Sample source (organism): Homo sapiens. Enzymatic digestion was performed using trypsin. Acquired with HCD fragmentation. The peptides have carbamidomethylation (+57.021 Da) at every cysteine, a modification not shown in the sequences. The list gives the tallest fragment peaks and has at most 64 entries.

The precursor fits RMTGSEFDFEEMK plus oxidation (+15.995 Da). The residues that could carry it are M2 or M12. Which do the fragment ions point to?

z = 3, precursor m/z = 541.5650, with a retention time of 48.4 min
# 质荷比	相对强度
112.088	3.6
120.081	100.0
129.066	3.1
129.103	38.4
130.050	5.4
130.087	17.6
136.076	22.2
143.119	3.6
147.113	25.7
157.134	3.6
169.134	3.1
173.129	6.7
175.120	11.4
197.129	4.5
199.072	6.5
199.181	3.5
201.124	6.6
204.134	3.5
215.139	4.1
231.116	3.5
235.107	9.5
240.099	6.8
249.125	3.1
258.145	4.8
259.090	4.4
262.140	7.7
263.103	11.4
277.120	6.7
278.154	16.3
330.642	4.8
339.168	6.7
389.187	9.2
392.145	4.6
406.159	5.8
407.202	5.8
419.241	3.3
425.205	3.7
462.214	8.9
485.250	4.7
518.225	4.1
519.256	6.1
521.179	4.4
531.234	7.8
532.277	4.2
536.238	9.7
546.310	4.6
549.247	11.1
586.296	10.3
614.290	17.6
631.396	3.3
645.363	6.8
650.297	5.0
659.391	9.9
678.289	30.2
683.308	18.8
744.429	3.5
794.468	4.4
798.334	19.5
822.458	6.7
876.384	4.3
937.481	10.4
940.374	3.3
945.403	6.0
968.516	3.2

RM[Oxidation]TGSEFDFEEMK, with M2 as the site. The observation of b6 at 678.289, y5 at 683.308 and y6 at 798.334 is consistent with M2 and inconsistent with M12.

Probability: 0.99
Annotation:
147.113 → y1
278.154 → y2
536.238 → y4
683.308 → y5
798.334 → y6
945.403 → y7
462.214 → b4
549.247 → b5
678.289 → b6
129.103 → y1-H2O
130.087 → y1-NH3
389.187 → y3-H2O
518.225 → y4-H2O
485.250 → b5-CH4SO
531.234 → b5-H2O
614.290 → b6-CH4SO
330.642 → b6-H2O(2+)
876.384 → b8-CH4SO
650.297 → a6
235.107 → internal FD-CO
249.125 → internal EF-CO
263.103 → internal FD
277.120 → internal EF
392.145 → internal EFD
406.159 → internal FEE
112.088 → imm. R-NH3
120.081 → imm. F